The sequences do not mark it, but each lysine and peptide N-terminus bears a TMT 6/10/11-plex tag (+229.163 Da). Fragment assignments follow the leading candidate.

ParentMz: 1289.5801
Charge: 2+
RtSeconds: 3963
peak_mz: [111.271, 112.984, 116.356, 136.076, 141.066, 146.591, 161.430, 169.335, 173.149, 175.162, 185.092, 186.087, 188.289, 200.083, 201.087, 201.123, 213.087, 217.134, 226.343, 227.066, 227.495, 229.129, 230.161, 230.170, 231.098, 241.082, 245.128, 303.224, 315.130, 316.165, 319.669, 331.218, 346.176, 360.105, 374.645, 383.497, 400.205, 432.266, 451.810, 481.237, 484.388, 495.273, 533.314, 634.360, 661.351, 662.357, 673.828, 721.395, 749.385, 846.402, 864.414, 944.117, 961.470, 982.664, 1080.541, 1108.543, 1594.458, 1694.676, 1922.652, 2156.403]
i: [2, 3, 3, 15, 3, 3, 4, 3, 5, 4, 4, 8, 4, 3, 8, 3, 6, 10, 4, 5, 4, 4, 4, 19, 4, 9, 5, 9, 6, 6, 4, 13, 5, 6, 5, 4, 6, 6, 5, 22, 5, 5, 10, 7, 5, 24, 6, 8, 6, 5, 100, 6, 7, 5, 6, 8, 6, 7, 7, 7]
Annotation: 331.22 b1, 432.27 b2, 533.31 b3, 662.36 b4, 749.39 b5, 864.41 b6, 961.47 b7, 1108.54 b8, 846.40 b6-H2O, 303.22 a1, 634.36 a4, 721.40 a5, 1080.54 a8, 185.09 internal DP-CO, 186.09 internal AGG, 201.09 internal AE, 213.09 internal DP, 217.13 internal PF-CO, 231.10 internal TE, 245.13 internal PF, 315.13 internal GGAE, 316.17 internal PFA, 360.11 internal EDD, 136.08 immonium Y, 230.17 intact tag
Proposed sequence: TTTESDPFATTAAGGAEEDDLYS
P(correct): 90%
Molecular formula: C106[13C]4H165N24[15N]O46; Error: +0.4 ppm; Cleavages seen: 8 of 22; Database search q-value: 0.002; Species: Pisum sativum; Precursor neutral mass: 2577.146 Da

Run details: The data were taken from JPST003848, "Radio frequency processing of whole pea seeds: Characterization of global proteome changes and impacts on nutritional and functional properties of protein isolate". The sample is from Lathyrus oleraceus subsp. oleraceus. The sample: material: seed protein isolate. The peptides come from proteins digested with trypsin. MS2 spectra: HCD, acquired on Q Exactive.